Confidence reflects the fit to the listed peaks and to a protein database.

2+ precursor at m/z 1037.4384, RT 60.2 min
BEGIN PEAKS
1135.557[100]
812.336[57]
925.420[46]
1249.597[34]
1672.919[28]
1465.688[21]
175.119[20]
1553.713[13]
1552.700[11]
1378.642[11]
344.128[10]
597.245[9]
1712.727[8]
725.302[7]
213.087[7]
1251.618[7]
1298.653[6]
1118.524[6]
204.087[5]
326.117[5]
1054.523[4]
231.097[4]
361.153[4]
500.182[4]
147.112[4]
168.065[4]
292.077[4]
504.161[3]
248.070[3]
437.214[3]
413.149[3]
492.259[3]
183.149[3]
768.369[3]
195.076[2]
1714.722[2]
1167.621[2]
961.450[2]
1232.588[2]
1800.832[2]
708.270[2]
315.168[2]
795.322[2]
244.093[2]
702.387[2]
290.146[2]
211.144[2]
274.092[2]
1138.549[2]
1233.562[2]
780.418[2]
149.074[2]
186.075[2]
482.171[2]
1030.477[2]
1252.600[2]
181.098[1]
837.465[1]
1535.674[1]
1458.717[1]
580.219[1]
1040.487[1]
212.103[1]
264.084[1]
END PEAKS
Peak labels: 175.119 y1; 290.146 y2; 437.214 y3; 597.245 y4; 725.302 y5; 812.336 y6; 925.420 y7; 1135.557 y9; 1249.597 y10; 1378.642 y11; 1552.700 y13; 1712.727 y14; 231.097 b2; 580.219 y4-NH3; 708.270 y5-NH3; 1118.524 y9-NH3; 1535.674 y13-NH3; 213.087 b2-H2O; 344.128 b3-H2O; 504.161 b4-H2O; 183.149 int PI-CO; 211.144 int PI; 212.103 int NP; 244.093 int EN; 248.070 int C[Carbamidomethyl]S; 264.084 int MC[Carbamidomethyl]-CO; 292.077 int MC[Carbamidomethyl]; 1553.713 y13 isotope
Rank 1: ETMC[Carbamidomethyl]SSENPILSQC[Carbamidomethyl]FDR (confidence 99%)
Monoisotopic mass: 2072.8602 Da
Precursor error: +1.0 ppm
Matched intensity: 73%
Bond coverage: 13 of 16
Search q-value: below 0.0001
Measured neutral mass: 2072.862 Da
Order taken from the database: E1-T2, P9-I10

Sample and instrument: Taxon: Ovis aries. Sample details: material: primary lymphatic muscle cells (cultured); medium: DMEM high glucose with 10% fetal bovine serum; pooling: cells pooled from three sheep by leg of origin. The peptides result from digestion with trypsin. Spectra from Q Exactive.